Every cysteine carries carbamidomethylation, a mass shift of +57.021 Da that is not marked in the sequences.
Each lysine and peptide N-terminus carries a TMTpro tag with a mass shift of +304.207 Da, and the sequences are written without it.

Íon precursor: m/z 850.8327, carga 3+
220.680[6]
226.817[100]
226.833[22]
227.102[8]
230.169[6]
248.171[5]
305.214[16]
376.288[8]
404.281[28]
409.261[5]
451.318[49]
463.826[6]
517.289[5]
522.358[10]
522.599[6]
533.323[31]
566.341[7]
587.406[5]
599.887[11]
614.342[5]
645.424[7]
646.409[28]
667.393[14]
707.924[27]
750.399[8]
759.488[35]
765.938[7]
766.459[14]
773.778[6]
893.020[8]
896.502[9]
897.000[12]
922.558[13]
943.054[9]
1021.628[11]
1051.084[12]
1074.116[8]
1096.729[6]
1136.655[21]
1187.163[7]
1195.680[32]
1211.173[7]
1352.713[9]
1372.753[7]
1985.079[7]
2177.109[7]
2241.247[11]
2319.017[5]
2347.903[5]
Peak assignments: 451.318 y1, 566.341 y2, 667.393 y3, 766.459 y4, 599.887 y5(2+), 707.924 y7(2+), 896.502 y10(2+), 1074.116 y13(2+), 404.281 b1, 533.323 b2, 646.409 b3, 759.488 b4, 922.558 b5, 1021.628 b6, 1136.655 b7, 1352.713 b9, 893.020 b10(2+), 376.288 a1, 305.214 whole tag, 897.000 y10(2+)+i
Proposed peptides:
#1 VEIIYVDSEKVTDK - very high, 99%
Molecular formula: C97[13C]21H195N19[15N]6O35
Monoisotopic mass: 2549.4774 Da
Mass error: -0.4 ppm
Cleavages seen: 12 of 13
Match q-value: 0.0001
Residues whose order the peaks leave open: S8-E9

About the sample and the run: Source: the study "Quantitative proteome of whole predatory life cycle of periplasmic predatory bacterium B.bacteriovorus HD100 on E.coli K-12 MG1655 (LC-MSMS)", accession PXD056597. The sample derives from Bdellovibrio bacteriovorus HD100. Sample details: strain: HD100 and K-12 MG1655; material: cell pellet; genotype: wild type; medium: Ca/HEPES buffer. The protease here was trypsin. What were the spectra measured on? Orbitrap Fusion Lumos.